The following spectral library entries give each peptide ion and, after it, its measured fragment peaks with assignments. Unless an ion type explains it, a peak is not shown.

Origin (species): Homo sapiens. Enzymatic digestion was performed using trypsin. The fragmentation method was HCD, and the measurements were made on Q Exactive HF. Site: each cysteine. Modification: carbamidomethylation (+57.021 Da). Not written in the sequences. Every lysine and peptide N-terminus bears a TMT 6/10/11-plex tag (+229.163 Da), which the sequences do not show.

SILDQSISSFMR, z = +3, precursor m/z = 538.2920
120.081=512(imm(F)) 158.093=118(y1-NH3) 173.129=143(internal-SI-CO)
175.119=364(y1) 201.124=97(internal-SI) 207.113=99(internal-SF-CO)
230.170=315(tag ion) 235.108=80(internal-SF) 244.093=82(internal-DQ)
289.133=215(y2-NH3) 304.129=171(internal-SSF-H2O) 317.202=517(b1)
322.140=93(internal-SSF) 402.292=236(a2) 430.287=999(b2)
436.202=88(y3-NH3) 453.228=95(y3) 515.376=98(a3)
540.260=168(y4) 543.371=505(b3) 627.292=715(y5)
658.397=866(b4) 740.376=153(y6) 786.456=162(b5)
827.408=130(y7) 855.478=191(b6-H2O)
Match confidence: 99%

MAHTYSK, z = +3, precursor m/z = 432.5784
110.072=999(imm(H)) 136.076=188(imm(Y)) 181.108=22(internal-AH-CO)
209.103=37(internal-AH) 230.170=579(tag ion) 285.157=155(b3²⁺)
326.676=88(b4-H2O²⁺) 333.216=120(a1) 335.681=57(b4²⁺)
361.211=480(b1) 376.276=197(y1) 404.253=194(a2)
423.738=31(y5-H2O²⁺) 463.308=495(y2) 541.312=92(a3)
569.307=102(b3) 626.371=170(y3) 652.346=23(b4-H2O)
709.409=31(y4-H2O) 727.418=59(y4)
Match confidence: 98%

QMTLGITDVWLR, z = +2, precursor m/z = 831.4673
158.093=104(y1-NH3) 159.092=319(imm(W)) 175.119=458(y1)
230.170=999(tag ion) 271.176=129(y2-NH3) 330.234=198(a1)
358.229=398(b1) 489.269=194(b2) 573.351=563(y4)
590.317=229(b3) 703.401=144(b4) 760.422=362(b5)
873.506=97(b6) 959.531=87(y8) 1089.582=283(b8)
1304.703=109(y11)
Match confidence: 99%

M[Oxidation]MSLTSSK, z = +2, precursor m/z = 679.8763
230.170=999(tag ion) 376.276=232(y1) 444.248=111(b2-CH4SO)
463.308=100(y2) 531.279=178(b3-CH4SO) 550.340=176(y3)
644.364=138(b4-CH4SO) 647.876=936(prec-CH4SO²⁺) 651.388=187(y4)
745.411=75(b5-CH4SO) 764.471=79(y5) 832.443=57(b6-CH4SO)
851.502=138(y6) 919.476=59(b7-CH4SO) 982.543=118(y7)
Match confidence: 95%